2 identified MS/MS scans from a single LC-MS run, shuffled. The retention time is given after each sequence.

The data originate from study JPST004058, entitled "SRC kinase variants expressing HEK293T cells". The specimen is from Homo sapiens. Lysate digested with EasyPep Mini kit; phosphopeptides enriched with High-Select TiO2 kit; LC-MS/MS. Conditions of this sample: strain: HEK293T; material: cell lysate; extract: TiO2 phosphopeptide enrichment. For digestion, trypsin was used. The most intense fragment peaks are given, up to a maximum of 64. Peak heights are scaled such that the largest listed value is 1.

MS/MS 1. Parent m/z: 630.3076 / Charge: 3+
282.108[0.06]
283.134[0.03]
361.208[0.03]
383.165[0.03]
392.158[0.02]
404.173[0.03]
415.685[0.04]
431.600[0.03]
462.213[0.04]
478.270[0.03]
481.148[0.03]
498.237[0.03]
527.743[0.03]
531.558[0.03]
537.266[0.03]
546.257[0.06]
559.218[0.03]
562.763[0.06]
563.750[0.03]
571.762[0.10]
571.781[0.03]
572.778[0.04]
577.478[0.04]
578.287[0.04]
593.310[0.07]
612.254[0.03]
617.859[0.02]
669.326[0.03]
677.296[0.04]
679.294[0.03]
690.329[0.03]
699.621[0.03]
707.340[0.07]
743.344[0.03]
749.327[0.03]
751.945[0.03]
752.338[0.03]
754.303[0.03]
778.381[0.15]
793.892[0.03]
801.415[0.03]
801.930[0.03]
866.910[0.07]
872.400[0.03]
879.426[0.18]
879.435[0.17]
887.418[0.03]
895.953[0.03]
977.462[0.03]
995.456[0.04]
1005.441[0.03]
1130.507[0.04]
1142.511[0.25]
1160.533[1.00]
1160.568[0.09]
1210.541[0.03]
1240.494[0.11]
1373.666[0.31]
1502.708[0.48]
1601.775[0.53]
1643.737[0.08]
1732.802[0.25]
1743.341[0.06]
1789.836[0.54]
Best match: VGMVETNSQDRPVDDVK
Est. probability: 99%
Matched peaks: 361.208 y3; 1373.666 y12; 1502.708 y13; 1601.775 y14; 1732.802 y15; 866.910 y15^2; 1789.836 y16; 707.340 b13^2; 1643.737 b15; 743.344 y13-17^2; 498.237 b5-18
Eluted at 23.1 min

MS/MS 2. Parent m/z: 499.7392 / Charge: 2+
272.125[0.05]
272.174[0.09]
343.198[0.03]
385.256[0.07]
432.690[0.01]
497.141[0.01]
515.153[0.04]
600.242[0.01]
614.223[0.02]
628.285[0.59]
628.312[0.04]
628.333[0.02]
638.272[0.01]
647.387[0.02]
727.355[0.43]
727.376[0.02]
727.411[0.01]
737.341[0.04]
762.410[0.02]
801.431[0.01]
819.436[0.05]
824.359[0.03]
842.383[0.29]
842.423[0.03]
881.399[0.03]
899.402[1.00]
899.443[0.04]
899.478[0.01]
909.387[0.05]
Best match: VGDVY(+79.97)IPR
Est. probability: 99%
Matched peaks: 272.174 y2; 385.256 y3; 628.285 y4; 727.355 y5; 842.383 y6; 899.402 y7; 272.125 b3; 614.223 b5; 824.359 b7; 881.399 y7-18; 515.153 int GDVY(+79.97)
Eluted at 29.2 min